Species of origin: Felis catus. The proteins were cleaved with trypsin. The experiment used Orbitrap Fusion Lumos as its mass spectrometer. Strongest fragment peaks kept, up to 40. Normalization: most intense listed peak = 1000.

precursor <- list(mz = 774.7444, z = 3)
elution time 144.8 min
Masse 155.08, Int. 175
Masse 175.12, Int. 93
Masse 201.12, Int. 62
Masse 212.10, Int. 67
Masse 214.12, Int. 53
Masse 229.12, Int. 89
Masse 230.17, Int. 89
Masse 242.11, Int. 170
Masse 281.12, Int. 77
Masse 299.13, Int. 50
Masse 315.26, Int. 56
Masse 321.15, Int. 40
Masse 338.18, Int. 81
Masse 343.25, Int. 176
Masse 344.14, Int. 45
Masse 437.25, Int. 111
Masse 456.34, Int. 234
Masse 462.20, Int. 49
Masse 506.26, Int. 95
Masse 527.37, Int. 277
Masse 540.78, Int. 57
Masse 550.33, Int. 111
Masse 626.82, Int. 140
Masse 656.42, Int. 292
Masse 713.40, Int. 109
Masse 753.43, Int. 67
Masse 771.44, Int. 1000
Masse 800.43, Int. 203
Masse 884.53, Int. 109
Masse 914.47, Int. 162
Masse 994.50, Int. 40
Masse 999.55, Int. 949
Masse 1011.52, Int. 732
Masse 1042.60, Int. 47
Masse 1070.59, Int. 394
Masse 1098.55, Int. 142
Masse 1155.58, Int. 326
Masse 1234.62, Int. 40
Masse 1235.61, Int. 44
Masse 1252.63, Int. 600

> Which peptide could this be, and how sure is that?
[TMT6plex]-LLAEDLDAPGSPNSYIVYR (99%)

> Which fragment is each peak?
155.08 (int PG), 175.12 (y1), 201.12 (int DL-CO), 212.10 (int PN), 229.12 (int DL), 230.17 (cleaved tag), 242.11 (int PGS), 281.12 (int SPN-H2O), 299.13 (int SPN), 315.26 (a1), 321.15 (y2-NH3), 338.18 (y2), 343.25 (b1), 344.14 (int DLD), 437.25 (y3), 456.34 (b2), 462.20 (int PNSY), 506.26 (y8^2), 527.37 (b3), 540.78 (y9-H2O^2), 550.33 (y4), 626.82 (y11^2), 656.42 (b4), 713.40 (y5), 753.43 (b5-H2O), 771.44 (b5), 800.43 (y6), 884.53 (b6), 914.47 (y7), 994.50 (y8-NH3), 999.55 (b7), 1011.52 (y8), 1042.60 (a8), 1070.59 (b8), 1098.55 (y9), 1155.58 (y10), 1234.62 (y11-H2O), 1235.61 (y11-NH3), 1252.63 (y11)

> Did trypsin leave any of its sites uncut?
Missed sites: 0.

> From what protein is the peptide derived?
Cadherin domain-containing protein (CDH16, A0ABI7W4K3), residues 358 to 376.

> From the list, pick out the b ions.
b1, b2, b3, b4, b5, b6, b7 and b8.